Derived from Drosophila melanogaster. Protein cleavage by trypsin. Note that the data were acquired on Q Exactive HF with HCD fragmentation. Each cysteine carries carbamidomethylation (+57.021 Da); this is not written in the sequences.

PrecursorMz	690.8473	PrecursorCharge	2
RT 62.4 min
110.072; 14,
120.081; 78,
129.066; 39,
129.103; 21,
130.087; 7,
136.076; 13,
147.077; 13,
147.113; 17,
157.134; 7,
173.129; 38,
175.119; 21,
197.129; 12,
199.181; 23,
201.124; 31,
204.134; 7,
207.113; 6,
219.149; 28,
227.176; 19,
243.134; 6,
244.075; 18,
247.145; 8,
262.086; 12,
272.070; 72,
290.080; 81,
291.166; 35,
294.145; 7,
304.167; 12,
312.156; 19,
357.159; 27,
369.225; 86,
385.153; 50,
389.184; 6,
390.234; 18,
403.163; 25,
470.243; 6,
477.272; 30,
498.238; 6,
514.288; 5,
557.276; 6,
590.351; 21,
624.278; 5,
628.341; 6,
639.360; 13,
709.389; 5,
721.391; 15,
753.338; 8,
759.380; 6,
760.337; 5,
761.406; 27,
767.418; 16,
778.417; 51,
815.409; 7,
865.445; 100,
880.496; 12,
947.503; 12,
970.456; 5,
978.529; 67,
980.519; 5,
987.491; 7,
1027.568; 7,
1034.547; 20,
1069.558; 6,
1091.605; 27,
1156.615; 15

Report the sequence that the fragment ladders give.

Neutral precursor mass: 1379.680 Da, from m/z 690.8473 at charge 2+.

y series, read from the C-terminus, starting from water plus a proton (19.018):
y1 147.113: +128.095 = K
y2 204.134: +57.021 = G
y3 291.166: +87.032 = S
y4 390.234: +99.068 = V
y5 477.272: +87.038 = S
y6 590.351: +113.079 = L/I
y7 721.391: +131.040 = M
y8 778.417: +57.026 = G
y9 865.445: +87.028 = S
y10 978.529: +113.084 = L/I
y11 1091.605: +113.076 = L/I
Going from the last y ion to the whole peptide (MH+): 289.08 = maybe C(+57.02) + E; order not shown

The b-ion series, read from the N-terminus, with a start of 1.007 (one proton):
b2 290.080: +289.073 = maybe C(+57.02) + E; order not shown
b3 403.163: +113.083 = L/I

What the steps support is [289.073]LLSGMLSVSGK; they leave the rest open. Mass does not tell L from I, so L stands for either.

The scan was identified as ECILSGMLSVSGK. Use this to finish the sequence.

- EC(+57.02): calculated 289.073, observed 289.073
Peptide mass: 1379.679 Da (calculated).

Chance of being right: 0.99
Annotation: 865.445 y9; 290.080 b2; 272.070 b2-18; 978.529 y10; 778.417 y8; 385.153 b3-18; 173.129 internal-LS-28; 291.166 y3; 201.124 internal-LS; 477.272 y5; 1091.605 y11; 403.163 b3; 199.181 internal-IL-28; 129.103 y1-18; 590.351 y6; 227.176 internal-IL; 390.234 y4; 147.113 y1; 721.391 y7; 262.086 a2; 204.134 y2; 130.087 y1-17; 389.184 internal-LSGM; 498.238 b4-18